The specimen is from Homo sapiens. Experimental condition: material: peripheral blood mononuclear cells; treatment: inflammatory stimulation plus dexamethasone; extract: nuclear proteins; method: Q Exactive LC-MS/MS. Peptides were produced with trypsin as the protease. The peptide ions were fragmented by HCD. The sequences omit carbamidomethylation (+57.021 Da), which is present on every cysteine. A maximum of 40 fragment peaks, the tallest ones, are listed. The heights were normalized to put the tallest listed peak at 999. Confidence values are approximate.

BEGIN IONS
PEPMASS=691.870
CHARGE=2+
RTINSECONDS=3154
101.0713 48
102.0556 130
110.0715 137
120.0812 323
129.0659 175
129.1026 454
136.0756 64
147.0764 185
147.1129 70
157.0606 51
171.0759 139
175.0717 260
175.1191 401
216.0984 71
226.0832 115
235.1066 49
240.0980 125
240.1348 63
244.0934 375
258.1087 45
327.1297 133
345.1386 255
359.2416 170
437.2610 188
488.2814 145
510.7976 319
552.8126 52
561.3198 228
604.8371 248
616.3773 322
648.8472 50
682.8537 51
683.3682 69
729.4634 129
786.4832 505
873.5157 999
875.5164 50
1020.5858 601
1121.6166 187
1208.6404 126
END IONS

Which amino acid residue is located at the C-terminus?
Arginine, R.

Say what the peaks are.
102.0556 [imm E]; 120.0812 [imm F]; 147.0764 [a2]; 157.0606 [b2-H2O]; 175.0717 [b2]; 175.1191 [y1]; 235.1066 [int. FS]; 244.0934 [b3-H2O]; 345.1386 [b4-H2O]; 359.2416 [y3]; 437.2610 [y8^2+]; 488.2814 [y4]; 510.7976 [y9^2+]; 552.8126 [y10-NH3^2+]; 561.3198 [y10^2+]; 604.8371 [y11^2+]; 616.3773 [y5]; 729.4634 [y6]; 786.4832 [y7]; 873.5157 [y8]; 1020.5858 [y9]

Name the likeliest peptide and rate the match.
- SSSTFSGIKELAR, probability 99%

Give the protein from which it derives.
Cohesin subunit SA-2 (STAG2, Q8N3U4), residues 941 to 953.